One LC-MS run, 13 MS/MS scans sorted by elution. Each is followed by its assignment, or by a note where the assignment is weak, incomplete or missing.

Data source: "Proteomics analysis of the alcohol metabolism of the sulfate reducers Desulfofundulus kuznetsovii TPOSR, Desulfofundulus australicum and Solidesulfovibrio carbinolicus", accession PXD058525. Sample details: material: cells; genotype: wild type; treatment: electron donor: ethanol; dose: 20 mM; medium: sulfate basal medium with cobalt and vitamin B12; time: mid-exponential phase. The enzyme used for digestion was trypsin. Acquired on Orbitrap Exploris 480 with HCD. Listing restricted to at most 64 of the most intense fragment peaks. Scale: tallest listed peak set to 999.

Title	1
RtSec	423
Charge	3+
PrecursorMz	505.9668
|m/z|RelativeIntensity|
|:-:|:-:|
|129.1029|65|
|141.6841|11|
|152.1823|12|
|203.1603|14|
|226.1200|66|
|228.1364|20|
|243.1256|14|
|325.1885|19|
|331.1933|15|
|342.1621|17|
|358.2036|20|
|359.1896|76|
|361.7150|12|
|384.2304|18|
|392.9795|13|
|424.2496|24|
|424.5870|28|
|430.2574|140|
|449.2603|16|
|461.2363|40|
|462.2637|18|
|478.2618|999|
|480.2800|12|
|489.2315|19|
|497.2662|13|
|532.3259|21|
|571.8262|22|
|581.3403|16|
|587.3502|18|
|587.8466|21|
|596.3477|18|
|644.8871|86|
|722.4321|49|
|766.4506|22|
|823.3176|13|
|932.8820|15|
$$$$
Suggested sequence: GGLPQVNKPGHVGKK (0.90)
Annotation: 129.1029 = y1-H2O, 228.1364 = b3, 325.1885 = b4, 361.7150 = y7++, 430.2574 = y12+++, 532.3259 = y10++, 587.8466 = y11-NH3++, 596.3477 = y11++, 644.8871 = y12++, 722.4321 = y7

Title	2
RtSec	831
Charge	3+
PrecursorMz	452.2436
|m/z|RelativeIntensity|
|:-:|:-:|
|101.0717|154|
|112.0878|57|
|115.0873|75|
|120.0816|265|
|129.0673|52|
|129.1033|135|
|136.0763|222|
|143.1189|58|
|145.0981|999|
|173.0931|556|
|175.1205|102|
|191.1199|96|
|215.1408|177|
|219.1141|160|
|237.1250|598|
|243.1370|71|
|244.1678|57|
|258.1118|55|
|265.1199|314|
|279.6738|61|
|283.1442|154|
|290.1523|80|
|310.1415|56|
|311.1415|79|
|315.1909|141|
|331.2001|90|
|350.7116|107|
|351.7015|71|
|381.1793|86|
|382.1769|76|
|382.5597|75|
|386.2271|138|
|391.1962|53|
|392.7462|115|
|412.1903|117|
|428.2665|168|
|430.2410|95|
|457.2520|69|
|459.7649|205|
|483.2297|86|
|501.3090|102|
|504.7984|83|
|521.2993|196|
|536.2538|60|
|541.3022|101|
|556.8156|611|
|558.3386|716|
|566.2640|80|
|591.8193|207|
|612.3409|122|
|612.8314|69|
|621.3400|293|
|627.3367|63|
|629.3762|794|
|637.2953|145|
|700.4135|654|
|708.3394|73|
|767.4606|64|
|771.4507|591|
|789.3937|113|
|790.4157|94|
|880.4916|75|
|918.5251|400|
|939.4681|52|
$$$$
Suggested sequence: TATYFAAAGTRPK (0.99)
Annotation: 101.0717 = int(AG-CO), 112.0878 = R-NH3 immonium, 120.0816 = F immonium, 129.0673 = int(AG), 129.1033 = y1-H2O, 136.0763 = Y immonium, 145.0981 = a2, 173.0931 = b2, 191.1199 = int(FA-CO), 219.1141 = int(FA), 237.1250 = int(TY-CO), 244.1678 = y2, 265.1199 = int(TY), 279.6738 = y5++, 283.1442 = int(YF-CO), 290.1523 = int(FAA), 311.1415 = int(YF), 315.1909 = y6++, 350.7116 = y7++, 382.1769 = int(YFA), 386.2271 = y8++, 412.1903 = int(TYF), 459.7649 = y9++, 483.2297 = int(ATYF), 501.3090 = y4, 541.3022 = y10++, 558.3386 = y5, 566.2640 = b5-H2O, 591.8193 = y11++, 612.3409 = y6-NH3, 627.3367 = y12++, 629.3762 = y6, 637.2953 = b6-H2O, 700.4135 = y7, 708.3394 = b7-H2O, 771.4507 = y8, 918.5251 = y9

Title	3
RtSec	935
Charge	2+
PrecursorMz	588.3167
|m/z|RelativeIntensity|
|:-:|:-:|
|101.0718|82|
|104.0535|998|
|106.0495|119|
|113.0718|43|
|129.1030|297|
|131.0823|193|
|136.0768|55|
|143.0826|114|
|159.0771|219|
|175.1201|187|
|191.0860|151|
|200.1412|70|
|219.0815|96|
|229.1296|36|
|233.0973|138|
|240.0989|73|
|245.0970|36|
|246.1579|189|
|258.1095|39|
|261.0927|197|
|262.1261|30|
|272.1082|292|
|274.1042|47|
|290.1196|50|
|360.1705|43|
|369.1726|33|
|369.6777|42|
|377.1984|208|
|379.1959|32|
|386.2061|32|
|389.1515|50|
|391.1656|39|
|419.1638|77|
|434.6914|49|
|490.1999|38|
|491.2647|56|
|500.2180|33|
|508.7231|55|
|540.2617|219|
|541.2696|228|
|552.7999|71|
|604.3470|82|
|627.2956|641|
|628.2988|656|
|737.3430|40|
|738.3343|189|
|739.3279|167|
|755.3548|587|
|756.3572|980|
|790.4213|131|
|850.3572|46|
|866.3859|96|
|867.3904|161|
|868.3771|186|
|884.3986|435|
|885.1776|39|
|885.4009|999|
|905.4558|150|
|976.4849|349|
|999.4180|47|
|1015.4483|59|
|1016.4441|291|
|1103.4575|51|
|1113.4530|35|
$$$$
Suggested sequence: AKADWLTNTR (0.90)
Annotation: 175.1201 = y1, 200.1412 = b2, 386.2061 = b4, 491.2647 = y4, 552.7999 = y9++, 604.3470 = y5, 790.4213 = y6, 905.4558 = y7, 976.4849 = y8
Likely also present: ASMEQSYMAR/2 at m/z 587.26, with 159.0771 = b2, 246.1579 = y2, 290.1196 = b3, 377.1984 = y3, 419.1638 = b4, 540.2617 = y4, 627.2956 = y5, 755.3548 = y6, 884.3986 = y7, 1015.4483 = y8

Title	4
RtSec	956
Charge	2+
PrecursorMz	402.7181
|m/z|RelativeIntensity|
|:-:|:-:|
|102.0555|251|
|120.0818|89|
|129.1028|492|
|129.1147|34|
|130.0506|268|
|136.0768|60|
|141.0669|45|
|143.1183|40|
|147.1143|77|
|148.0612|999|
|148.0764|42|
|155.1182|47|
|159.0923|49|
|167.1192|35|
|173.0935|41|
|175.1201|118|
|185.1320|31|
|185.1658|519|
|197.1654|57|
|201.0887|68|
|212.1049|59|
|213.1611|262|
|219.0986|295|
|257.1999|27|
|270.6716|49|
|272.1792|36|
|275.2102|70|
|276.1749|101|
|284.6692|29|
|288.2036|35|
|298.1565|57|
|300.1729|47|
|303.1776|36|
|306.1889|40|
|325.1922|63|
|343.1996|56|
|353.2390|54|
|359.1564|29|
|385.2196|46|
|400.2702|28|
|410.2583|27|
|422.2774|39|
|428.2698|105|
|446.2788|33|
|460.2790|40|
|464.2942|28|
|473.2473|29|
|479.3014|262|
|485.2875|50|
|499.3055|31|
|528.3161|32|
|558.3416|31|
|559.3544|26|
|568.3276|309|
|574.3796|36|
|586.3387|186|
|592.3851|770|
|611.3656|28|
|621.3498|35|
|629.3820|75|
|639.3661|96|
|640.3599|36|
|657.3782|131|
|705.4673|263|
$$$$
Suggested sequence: KWLGTAE (0.98)
Annotation: 102.0555 = E immonium, 130.0506 = y1-H2O, 148.0612 = y1, 159.0923 = W immonium, 201.0887 = y2-H2O, 219.0986 = y2, 284.6692 = b5-H2O++, 298.1565 = b2-NH3, 343.1996 = int(LGTA), 359.1564 = y4-H2O, 400.2702 = a3, 410.2583 = b3-H2O, 428.2698 = b3, 485.2875 = b4, 558.3416 = a5, 568.3276 = b5-H2O, 586.3387 = b5, 629.3820 = a6, 639.3661 = b6-H2O, 640.3599 = b6-NH3, 657.3782 = b6

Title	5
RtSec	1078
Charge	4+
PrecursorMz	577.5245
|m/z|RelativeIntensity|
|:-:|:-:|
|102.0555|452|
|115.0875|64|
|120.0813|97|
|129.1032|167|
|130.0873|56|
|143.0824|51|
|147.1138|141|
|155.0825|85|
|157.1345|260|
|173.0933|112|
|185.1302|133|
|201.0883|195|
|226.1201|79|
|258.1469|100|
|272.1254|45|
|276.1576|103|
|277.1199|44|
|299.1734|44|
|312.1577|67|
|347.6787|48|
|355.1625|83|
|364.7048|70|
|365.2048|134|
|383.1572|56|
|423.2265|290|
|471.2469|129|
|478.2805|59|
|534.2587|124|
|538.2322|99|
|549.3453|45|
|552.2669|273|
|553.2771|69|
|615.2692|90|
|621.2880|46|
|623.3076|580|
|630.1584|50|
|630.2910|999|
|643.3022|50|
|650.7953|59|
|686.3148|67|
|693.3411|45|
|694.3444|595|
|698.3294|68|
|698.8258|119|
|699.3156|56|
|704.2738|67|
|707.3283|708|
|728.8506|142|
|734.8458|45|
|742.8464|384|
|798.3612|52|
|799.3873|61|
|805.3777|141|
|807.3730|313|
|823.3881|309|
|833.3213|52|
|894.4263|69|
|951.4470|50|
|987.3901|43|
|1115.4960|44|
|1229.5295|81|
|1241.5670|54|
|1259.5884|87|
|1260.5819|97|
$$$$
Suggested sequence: AINKEMGREDDPGAEAAEFEK (0.99)
Annotation: 102.0555 = E immonium, 115.0875 = int(AA-CO), 120.0813 = F immonium, 129.1032 = y1-H2O, 130.0873 = y1-NH3, 143.0824 = int(AA), 147.1138 = y1, 155.0825 = int(PG), 157.1345 = a2, 173.0933 = int(AE-CO), 185.1302 = b2, 201.0883 = int(AE), 226.1201 = int(PGA), 258.1469 = y2-H2O, 272.1254 = int(AEA), 276.1576 = y2, 277.1199 = int(EF), 299.1734 = b3, 312.1577 = y5++, 347.6787 = y6++, 355.1625 = int(PGAE), 423.2265 = y3, 534.2587 = y4-H2O, 552.2669 = y4, 621.2880 = b11-H2O++, 623.3076 = y5, 630.2910 = b11++, 694.3444 = y6, 698.3294 = b13-H2O++, 707.3283 = b13++, 742.8464 = b14++, 798.3612 = b15-H2O++, 805.3777 = y7-H2O, 807.3730 = b15++, 823.3881 = y7, 894.4263 = y8, 951.4470 = y9, 1241.5670 = b11-H2O

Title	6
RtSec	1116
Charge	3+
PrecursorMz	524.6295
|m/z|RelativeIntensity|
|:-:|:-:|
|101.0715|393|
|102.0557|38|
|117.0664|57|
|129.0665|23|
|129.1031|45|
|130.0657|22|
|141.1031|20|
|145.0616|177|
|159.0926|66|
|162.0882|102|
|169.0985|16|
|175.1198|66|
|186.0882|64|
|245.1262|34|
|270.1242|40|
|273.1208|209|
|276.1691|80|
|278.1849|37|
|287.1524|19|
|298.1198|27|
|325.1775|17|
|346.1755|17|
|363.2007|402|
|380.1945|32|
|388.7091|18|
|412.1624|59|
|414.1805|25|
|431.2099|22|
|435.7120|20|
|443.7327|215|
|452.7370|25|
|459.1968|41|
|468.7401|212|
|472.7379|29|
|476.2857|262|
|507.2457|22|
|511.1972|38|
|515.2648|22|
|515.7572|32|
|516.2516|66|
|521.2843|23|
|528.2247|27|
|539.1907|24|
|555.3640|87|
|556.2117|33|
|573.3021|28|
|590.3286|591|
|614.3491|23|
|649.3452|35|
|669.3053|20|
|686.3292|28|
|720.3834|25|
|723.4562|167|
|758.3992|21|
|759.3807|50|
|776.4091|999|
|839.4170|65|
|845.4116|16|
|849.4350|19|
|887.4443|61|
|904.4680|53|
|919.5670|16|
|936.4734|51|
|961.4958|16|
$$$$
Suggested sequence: QHLAAQAEPAPLGLR (0.90)
Annotation: 101.0715 = a1, 102.0557 = E immonium, 175.1198 = y1, 278.1849 = y5++, 325.1775 = b6++, 521.2843 = b5, 555.3640 = y5, 649.3452 = b6, 720.3834 = b7, 723.4562 = y7
Likely also present: SGQWNLSTR/2 at m/z 524.77, with 145.0616 = b2, 273.1208 = b3, 276.1691 = y2, 363.2007 = y3, 476.2857 = y4, 590.3286 = y5, 686.3292 = b6, 776.4091 = y6, 904.4680 = y7, 961.4958 = y8

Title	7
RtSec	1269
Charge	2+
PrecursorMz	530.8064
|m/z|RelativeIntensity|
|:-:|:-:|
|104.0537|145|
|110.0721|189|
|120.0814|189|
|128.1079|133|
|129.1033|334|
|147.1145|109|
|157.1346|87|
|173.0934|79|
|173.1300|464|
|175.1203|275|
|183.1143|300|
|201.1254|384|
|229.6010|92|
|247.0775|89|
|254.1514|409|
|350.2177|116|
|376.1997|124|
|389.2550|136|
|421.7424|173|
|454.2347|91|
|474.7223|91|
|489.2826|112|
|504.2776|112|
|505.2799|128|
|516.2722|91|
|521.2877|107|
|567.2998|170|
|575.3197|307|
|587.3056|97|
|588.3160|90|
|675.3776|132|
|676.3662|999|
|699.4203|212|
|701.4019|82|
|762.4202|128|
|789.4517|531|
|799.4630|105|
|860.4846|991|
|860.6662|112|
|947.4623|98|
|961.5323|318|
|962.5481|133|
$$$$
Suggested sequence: VTALTADLTR (0.99)
Annotation: 173.0934 = int(TA), 173.1300 = a2, 175.1203 = y1, 183.1143 = b2-H2O, 201.1254 = b2, 254.1514 = b3-H2O, 389.2550 = y3, 421.7424 = y8-H2O++, 504.2776 = y4, 575.3197 = y5, 676.3662 = y6, 789.4517 = y7, 860.4846 = y8, 961.5323 = y9

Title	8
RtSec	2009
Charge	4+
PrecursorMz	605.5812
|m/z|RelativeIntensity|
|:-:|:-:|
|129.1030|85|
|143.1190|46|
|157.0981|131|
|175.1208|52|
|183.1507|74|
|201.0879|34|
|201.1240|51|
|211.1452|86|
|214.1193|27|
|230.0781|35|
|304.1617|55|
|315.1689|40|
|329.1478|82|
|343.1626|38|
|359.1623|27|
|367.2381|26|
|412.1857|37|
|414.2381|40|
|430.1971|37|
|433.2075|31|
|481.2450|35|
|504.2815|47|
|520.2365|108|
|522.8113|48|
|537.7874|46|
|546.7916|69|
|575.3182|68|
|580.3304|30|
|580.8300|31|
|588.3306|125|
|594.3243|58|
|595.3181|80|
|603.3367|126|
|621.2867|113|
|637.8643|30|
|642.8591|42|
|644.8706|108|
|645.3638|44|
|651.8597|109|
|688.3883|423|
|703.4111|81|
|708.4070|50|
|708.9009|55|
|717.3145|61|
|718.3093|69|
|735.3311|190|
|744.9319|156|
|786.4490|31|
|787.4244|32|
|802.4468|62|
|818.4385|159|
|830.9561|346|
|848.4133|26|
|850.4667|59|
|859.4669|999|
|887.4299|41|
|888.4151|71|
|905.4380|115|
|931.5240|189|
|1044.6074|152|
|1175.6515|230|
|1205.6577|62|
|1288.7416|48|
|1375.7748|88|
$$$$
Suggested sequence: EALDKHGLDLIPLVGLNTSEER (0.99)
Annotation: 175.1208 = y1, 201.0879 = b2, 304.1617 = y2, 359.1623 = y6-H2O++, 367.2381 = int(PLVG), 433.2075 = y3, 481.2450 = b9-H2O++, 520.2365 = y4, 537.7874 = b10-H2O++, 546.7916 = b10++, 594.3243 = b11-H2O++, 603.3367 = b11++, 621.2867 = y5, 642.8591 = b12-H2O++, 651.8597 = b12++, 708.4070 = b13++, 717.3145 = y6-H2O, 718.3093 = y6-NH3, 735.3311 = y6, 786.4490 = b15++, 848.4133 = y7, 887.4299 = y8-H2O, 888.4151 = y8-NH3, 905.4380 = y8, 1205.6577 = b11
Likely also present: VGGDISIMLLDKASLER/3 at m/z 606.34, with 157.0981 = b2, 214.1193 = b3, 329.1478 = b4, 504.2815 = y4, 575.3182 = y5, 703.4111 = y6, 818.4385 = y7, 931.5240 = y8, 1044.6074 = y9, 1175.6515 = y10, 1288.7416 = y11, 1375.7748 = y12

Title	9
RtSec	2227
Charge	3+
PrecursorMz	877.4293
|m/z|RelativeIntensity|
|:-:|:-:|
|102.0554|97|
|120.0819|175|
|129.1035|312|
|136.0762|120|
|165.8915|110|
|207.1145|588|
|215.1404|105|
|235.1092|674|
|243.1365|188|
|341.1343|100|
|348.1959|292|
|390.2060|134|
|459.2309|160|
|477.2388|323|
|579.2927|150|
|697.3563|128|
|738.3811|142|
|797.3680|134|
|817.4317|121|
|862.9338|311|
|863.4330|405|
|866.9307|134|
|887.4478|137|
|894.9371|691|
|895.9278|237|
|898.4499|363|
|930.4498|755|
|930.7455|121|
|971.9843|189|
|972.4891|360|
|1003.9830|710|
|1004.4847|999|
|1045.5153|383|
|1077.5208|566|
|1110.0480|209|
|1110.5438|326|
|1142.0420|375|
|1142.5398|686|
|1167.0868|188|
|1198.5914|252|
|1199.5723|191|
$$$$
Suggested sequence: SFLEFFAGEEARHQAIFEAM[Oxidation]AGR (0.90)
Annotation: 102.0554 = E immonium, 120.0819 = F immonium, 207.1145 = a2, 215.1404 = int(LE-CO), 235.1092 = b2, 243.1365 = int(LE), 348.1959 = b3, 390.2060 = int(FLE), 459.2309 = b4-H2O, 477.2388 = b4, 797.3680 = y7, 862.9338 = y16-CH4SO++, 863.4330 = y16-CH4SO++ isotope, 894.9371 = y16++, 898.4499 = y17-CH4SO++, 930.4498 = y17++, 971.9843 = y18-CH4SO++, 972.4891 = y18-CH4SO++ isotope, 1003.9830 = y18++, 1004.4847 = y18++ isotope, 1045.5153 = y19-CH4SO++, 1077.5208 = y19++, 1110.0480 = y20-CH4SO++, 1110.5438 = y20-CH4SO++ isotope, 1142.0420 = y20++, 1142.5398 = y20++ isotope, 1198.5914 = y21++

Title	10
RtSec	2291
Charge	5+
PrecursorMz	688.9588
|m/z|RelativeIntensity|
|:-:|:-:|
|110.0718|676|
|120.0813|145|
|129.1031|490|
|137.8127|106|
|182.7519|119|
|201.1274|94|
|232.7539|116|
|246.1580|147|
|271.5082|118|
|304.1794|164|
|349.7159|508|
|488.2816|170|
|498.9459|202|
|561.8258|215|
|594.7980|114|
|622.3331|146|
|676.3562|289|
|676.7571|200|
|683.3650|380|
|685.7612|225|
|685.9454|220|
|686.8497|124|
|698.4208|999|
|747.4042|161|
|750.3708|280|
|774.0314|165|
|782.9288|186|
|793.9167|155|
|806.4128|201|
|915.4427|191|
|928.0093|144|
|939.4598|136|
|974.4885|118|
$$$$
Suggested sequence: FRPYADKFYEM[Oxidation]LGELAKGADSSIHPLLEAR (0.90)
Annotation: 110.0718 = H immonium, 120.0813 = F immonium, 246.1580 = y2, 304.1794 = b2, 349.7159 = y6++, 488.2816 = y4, 561.8258 = y10++, 594.7980 = b9++, 683.3650 = y13++, 698.4208 = y6, 747.4042 = y14++, 750.3708 = b6, 782.9288 = y15++, 974.4885 = b16++

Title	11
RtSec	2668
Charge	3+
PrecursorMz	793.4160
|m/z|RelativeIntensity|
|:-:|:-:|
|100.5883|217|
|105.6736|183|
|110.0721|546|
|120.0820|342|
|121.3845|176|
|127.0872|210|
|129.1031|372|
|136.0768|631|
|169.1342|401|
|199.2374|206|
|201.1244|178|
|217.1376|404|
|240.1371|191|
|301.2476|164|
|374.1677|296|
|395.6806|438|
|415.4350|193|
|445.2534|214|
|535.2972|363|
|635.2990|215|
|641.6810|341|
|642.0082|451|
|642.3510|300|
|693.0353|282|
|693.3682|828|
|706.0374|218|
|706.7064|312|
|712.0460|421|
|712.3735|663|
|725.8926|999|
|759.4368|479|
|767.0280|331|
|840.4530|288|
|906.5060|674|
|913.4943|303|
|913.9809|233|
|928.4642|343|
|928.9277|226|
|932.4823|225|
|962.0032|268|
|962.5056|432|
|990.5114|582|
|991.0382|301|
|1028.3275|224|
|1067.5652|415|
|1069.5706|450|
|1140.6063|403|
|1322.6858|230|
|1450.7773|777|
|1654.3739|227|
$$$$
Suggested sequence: IMGPGPFEVPAAAAYFDIIRDK (0.90)
Annotation: 120.0820 = F immonium, 129.1031 = y1-H2O, 136.0768 = Y immonium, 217.1376 = a2, 240.1371 = int(PAA), 535.2972 = y8++, 693.0353 = y19+++, 725.8926 = y13++, 759.4368 = y6, 906.5060 = y7, 913.4943 = y16++, 928.4642 = b9, 962.0032 = y17++, 962.5056 = y17++ isotope, 990.5114 = y18++, 1067.5652 = y20++, 1069.5706 = y8, 1140.6063 = y9, 1450.7773 = y13

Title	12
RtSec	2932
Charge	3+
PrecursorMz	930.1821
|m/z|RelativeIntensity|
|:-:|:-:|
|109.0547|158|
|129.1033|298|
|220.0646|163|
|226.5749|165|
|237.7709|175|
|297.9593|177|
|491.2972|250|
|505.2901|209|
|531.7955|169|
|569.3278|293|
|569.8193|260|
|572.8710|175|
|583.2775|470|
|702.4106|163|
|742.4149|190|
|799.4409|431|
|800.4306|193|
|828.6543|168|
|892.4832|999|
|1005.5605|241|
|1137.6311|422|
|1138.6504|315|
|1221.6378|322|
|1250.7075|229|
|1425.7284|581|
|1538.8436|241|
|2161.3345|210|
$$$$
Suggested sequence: AALKTAADGPLAGILGFSELPLVSSDFK (0.90)
Annotation: 129.1033 = y1-H2O, 505.2901 = b11++, 531.7955 = b12-H2O++, 569.3278 = b13++, 583.2775 = y5, 702.4106 = b16-NH3++, 742.4149 = b8, 799.4409 = b9, 892.4832 = y8, 1005.5605 = y9, 1137.6311 = b13, 1138.6504 = b24-NH3++, 1221.6378 = y11, 1250.7075 = b14, 1425.7284 = y13, 1538.8436 = y14

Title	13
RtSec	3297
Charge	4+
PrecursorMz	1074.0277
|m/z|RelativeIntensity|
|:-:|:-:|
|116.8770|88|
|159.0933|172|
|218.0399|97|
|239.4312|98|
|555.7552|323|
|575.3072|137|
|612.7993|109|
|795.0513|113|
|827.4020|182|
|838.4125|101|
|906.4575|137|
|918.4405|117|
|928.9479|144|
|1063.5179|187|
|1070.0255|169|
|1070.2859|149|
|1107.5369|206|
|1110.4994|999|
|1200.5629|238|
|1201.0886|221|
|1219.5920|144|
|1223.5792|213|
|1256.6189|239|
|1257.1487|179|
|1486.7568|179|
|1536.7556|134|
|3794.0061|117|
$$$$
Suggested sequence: ALDELDALREFIMDHSPTASWLSTAEAVLPADHDWVDR (0.60) or anything else (0.40)
Annotation: 159.0933 = W immonium, 555.7552 = y9++, 928.9479 = b16++, 1063.5179 = b19++, 1110.4994 = y9, 1223.5792 = y10, 1256.6189 = b22++